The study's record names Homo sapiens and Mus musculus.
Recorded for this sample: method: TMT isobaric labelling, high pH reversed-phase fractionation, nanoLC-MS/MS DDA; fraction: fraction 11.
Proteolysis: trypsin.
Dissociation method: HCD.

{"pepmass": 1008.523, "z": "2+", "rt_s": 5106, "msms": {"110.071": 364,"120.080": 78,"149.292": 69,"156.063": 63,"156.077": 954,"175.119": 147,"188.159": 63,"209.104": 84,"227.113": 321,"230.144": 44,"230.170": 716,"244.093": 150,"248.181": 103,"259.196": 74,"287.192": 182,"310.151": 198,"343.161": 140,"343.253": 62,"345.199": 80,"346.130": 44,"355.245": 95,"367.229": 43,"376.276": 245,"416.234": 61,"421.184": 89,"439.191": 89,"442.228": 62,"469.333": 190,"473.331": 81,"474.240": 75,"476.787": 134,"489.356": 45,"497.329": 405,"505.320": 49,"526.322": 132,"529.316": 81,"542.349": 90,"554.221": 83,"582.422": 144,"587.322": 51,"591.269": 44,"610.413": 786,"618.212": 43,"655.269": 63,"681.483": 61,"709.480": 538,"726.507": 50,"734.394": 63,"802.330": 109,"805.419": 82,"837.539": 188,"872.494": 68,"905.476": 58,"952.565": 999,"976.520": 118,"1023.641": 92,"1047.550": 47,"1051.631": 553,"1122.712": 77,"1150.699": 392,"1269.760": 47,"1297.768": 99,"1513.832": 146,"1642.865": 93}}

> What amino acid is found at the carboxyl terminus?
Histidine, i.e. H.

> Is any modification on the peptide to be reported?
Yes, this peptide has a TMT 6/10/11-plex tag on the N-terminus and oxidation on M14.

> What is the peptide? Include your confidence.
(tmt)-GPLLVQDVVFTDEM(ox)AH
Match confidence: 99%

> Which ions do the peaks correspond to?
156.077 y1, 227.113 y2, 618.212 y5, 287.192 b1, 497.329 b3, 610.413 b4, 709.480 b5, 837.539 b6, 952.565 b7, 1051.631 b8, 1150.699 b9, 1297.768 b10, 1513.832 b12, 209.104 y2-H2O, 310.151 y3-CH4SO, 439.191 y4-CH4SO, 554.221 y5-CH4SO, 655.269 y6-CH4SO, 802.330 y7-CH4SO, 259.196 a1, 469.333 a3, 681.483 a5, 1023.641 a8, 1122.712 a9, 976.520 precursor-CH4SO^2, 244.093 QD internal, 343.161 VQD internal, 442.228 VQDV internal, 110.071 immonium H, 120.080 immonium F, 230.170 whole tag

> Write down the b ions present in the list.
b1, b3, b4, b5, b6, b7, b8, b9, b10 and b12.

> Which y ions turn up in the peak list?
y1, y2 and y5.

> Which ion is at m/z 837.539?
Peak at m/z 837.539, assigned b6: the first 6 residues (GPLLVQ), charge 1+.

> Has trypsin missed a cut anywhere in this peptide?
None present.